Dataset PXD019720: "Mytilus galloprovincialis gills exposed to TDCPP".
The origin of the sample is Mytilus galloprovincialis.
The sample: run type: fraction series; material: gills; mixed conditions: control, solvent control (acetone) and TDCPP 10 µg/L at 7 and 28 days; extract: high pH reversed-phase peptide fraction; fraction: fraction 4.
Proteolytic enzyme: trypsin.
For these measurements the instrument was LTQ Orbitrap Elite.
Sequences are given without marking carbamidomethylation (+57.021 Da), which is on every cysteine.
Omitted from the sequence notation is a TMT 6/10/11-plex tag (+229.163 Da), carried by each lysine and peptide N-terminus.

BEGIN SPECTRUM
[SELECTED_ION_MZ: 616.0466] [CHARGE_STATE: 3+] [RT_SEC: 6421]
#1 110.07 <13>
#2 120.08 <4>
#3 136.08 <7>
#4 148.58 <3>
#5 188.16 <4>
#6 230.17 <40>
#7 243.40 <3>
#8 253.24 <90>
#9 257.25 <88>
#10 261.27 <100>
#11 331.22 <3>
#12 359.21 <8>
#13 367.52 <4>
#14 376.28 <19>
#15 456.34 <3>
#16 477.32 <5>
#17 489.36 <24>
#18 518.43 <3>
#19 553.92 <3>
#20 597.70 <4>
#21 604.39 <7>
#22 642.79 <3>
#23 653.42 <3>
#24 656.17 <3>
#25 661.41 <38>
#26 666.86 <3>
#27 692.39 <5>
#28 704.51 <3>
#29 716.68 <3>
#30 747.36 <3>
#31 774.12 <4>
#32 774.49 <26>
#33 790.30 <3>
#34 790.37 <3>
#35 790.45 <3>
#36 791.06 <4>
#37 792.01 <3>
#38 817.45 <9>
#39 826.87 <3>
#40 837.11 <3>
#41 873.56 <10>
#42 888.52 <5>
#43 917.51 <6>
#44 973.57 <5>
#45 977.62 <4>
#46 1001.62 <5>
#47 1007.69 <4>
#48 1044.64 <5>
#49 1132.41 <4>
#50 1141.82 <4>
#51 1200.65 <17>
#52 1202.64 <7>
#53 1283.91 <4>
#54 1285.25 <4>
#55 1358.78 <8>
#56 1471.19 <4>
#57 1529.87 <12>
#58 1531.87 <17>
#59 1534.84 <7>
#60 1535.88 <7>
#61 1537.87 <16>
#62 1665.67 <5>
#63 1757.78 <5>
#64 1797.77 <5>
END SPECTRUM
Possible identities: {"EKEQVLGDLK": "99%"}
Calculated mass: 1845.1180 Da | Precursor error: -0.0 ppm | Share of listed intensity explained: 25% | Cleavages seen: 8 of 9 | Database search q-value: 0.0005 | Protein: alanine transaminase (MGAL_10B083291, A0A8B6CBI6) | Protein's organism: Mytilus galloprovincialis | Measured neutral mass: 1845.118 Da | Residues whose order the peaks leave open: K2-E3
Annotated peaks: 230.17 -> whole tag, 331.22 -> a(1), 359.21 -> b(1), 376.28 -> y(1), 489.36 -> y(2), 604.39 -> y(3), 661.41 -> y(4), 774.49 -> y(5), 873.56 -> y(6), 973.57 -> b(4), 1001.62 -> y(7)